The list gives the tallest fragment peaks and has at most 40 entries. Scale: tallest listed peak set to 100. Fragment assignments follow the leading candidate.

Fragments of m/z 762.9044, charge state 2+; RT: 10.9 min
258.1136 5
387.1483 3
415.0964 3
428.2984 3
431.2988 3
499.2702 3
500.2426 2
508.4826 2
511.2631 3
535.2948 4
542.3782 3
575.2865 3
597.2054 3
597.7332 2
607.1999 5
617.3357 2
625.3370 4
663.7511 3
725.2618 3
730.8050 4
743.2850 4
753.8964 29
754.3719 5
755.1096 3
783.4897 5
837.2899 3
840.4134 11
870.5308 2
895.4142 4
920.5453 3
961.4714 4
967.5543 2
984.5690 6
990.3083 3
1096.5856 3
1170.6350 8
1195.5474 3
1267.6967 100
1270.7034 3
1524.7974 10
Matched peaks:
783.49  y7
870.53  y8
984.57  y9
1170.64  y11
1267.70  y12
967.55  y9-NH3
1096.59  y10-NH3
625.34  y12-H2O^2
725.26  b7-NH3
753.90  prec-H2O^2
754.37  prec-NH3^2
1524.80  prec
Top candidate: QEPGENSEILPALK, 90%
Calculated mass: 1523.7831 Da
Intensity explained: 65%
Backbone bonds with an ion: 5 of 13
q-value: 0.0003
Neutral mass: 1523.794 Da
Residues the ladder does not order: Q1-E2, G4-E5, E8-K14

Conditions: Protease used: trypsin.